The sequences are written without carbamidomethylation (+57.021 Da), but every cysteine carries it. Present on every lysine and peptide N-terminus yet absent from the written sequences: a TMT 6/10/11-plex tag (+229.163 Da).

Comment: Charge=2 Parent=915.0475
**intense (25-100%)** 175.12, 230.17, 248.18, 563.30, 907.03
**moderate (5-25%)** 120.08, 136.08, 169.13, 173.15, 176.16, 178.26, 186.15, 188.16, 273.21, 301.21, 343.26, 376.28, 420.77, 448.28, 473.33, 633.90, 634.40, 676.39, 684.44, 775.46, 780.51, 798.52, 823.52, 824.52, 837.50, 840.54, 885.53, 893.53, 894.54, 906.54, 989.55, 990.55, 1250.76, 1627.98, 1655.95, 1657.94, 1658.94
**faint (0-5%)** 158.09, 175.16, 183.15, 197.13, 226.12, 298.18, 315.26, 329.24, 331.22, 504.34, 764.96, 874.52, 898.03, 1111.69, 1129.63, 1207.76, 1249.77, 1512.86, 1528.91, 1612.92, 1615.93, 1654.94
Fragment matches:
mz,ion
175.12,y(1) +R
684.44,y(6)
840.54,y(7) +R
420.77,y(7)++
633.90,y(11)++
301.21,b(1) +A
448.28,b(2) +F
563.30,b(3) +D
676.39,b(4) +L
775.46,b(5) +V
874.52,b(6) +V
989.55,b(7) +D
158.09,y(1)-NH3
823.52,y(7)-NH3
1249.77,y(11)-NH3
273.21,a(1)
906.54,precursor-NH3++
298.18,internal PVT
120.08,F immonium
230.17,tag ion
824.52,y(7)-NH3 isotope
990.55,b(7) isotope
1250.76,y(11)-NH3 isotope
Putative peptide: AFDLVVDRPVTLVR
Estimated confidence: very high, 99%
Mods: only the fixed ones
Calculated mass: 1828.0774 Da
Error: +1.7 ppm
Protein match: NADH dehydrogenase [ubiquinone] 1 beta subcomplex subunit 10 (Ndufb10, G3HBP7)
Species: Cricetulus griseus
Observed mass: 1828.080 Da

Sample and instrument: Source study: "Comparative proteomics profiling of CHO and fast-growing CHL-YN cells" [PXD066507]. Species of origin: Cricetulus griseus. The sample: tmt channels: CHO-K1-IgG cells, CHL-YN-IgG cells, lung tissue (triplicates); fraction: 12. Digested with trypsin. The fragmentation method was HCD, and the measurements were made on Orbitrap Fusion Lumos.